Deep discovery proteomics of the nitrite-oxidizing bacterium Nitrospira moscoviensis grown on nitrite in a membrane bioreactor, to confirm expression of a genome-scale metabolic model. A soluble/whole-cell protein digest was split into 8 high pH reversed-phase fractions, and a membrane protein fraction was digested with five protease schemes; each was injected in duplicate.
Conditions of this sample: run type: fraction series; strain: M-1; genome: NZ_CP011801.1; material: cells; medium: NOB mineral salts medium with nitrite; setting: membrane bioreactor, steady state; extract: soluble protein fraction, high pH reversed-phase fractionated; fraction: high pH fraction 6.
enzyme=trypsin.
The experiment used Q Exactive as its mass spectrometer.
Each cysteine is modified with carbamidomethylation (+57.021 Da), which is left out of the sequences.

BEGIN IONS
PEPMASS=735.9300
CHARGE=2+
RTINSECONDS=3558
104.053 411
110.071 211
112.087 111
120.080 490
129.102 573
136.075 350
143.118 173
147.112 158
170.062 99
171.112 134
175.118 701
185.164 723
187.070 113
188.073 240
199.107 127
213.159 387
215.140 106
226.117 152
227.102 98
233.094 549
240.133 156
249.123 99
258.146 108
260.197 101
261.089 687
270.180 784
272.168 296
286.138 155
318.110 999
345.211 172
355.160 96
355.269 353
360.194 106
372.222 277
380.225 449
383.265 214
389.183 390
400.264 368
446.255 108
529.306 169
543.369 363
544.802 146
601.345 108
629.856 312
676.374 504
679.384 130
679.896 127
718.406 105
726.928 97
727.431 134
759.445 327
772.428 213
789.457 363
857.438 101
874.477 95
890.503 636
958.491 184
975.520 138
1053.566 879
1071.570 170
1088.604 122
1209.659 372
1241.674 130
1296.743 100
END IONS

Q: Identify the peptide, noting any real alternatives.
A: LVGILTDTDIVRR
Match confidence: 99%

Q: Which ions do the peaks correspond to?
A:
b3: 270.180
a2: 185.164
y1: 175.118
y6++: 380.225
b2: 213.159
y4: 543.369
a4: 355.269
y6: 759.445
y11++: 629.856
b4: 383.265
y8-NH3: 958.491
y9-NH3: 1071.570
y9++: 544.802
y8: 975.520
precursor-H2O++ isotope: 727.431
y11-NH3: 1241.674
y12++: 679.384
y9: 1088.604
R-NH3 immonium: 112.087
y10++: 601.345
y7-NH3: 857.438
b12: 1296.743
precursor-H2O++: 726.928
y7: 874.477
Probably co-isolated: MEGVYTLFEKPR [z=2] - b2 261.089, y2 272.168, b3 318.110, y3 400.264, y4 529.306, y5 676.374, y6 789.457, y7 890.503, y8 1053.566, y10 1209.659